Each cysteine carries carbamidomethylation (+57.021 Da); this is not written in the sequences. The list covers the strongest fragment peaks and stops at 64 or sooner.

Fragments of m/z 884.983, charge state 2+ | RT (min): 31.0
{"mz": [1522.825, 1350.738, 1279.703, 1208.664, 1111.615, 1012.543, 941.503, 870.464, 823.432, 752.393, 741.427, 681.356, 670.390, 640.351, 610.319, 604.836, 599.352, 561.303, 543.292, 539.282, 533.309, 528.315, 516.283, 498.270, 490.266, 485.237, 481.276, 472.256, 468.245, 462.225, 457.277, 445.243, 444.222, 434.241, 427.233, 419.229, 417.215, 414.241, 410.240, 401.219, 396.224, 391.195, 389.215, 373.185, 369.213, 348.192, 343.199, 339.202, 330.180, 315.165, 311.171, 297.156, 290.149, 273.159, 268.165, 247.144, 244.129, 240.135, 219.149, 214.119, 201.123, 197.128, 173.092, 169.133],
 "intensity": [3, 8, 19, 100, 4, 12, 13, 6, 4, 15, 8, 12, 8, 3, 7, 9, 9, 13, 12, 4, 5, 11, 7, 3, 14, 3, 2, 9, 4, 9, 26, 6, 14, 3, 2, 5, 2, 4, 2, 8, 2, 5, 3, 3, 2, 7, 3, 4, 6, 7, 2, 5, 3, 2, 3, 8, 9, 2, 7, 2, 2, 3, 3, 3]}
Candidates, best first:
* FVTAAAPVAAEAAAAPAAAK	near certain
Modifications: none
Molecular formula: C80H129N21O24
Bond coverage: 14 of 19
Species: Nezara viridula
Order not shown by the fragments: F1-V2, P16-K20
Fragment assignments: 457.277 -> y5 | 528.315 -> y6 | 599.352 -> y7 | 670.390 -> y8 | 741.427 -> y9 | 870.464 -> y10 | 941.503 -> y11 | 1012.543 -> y12 | 1111.615 -> y13 | 1208.664 -> y14 | 604.836 -> y14^2+ | 1279.703 -> y15 | 640.351 -> y15^2+ | 1350.738 -> y16 | 1522.825 -> y18 | 247.144 -> b2 | 348.192 -> b3 | 419.229 -> b4 | 490.266 -> b5 | 561.303 -> b6 | 201.123 -> y2-NH3 | 343.199 -> y4-NH3 | 330.180 -> b3-H2O | 401.219 -> b4-H2O | 472.256 -> b5-H2O | 543.292 -> b6-H2O | 219.149 -> a2 | 533.309 -> a6 | 169.133 -> int PV-CO | 173.092 -> int TA | 197.128 -> int PV | 214.119 -> int AAA | 240.135 -> int AAP | 244.129 -> int TAA | 268.165 -> int APV | 311.171 -> int AAAP | 315.165 -> int TAAA | 339.202 -> int AAPV | 468.245 -> int PVAAE | 539.282 -> int PVAAEA

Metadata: The sample was sourced from Nezara viridula. Experimental condition: material: salivary glands; sex and stage: mature female; extract: soluble protein extract, trypsin digest. enzyme=trypsin. The spectra were recorded on Q Exactive Plus.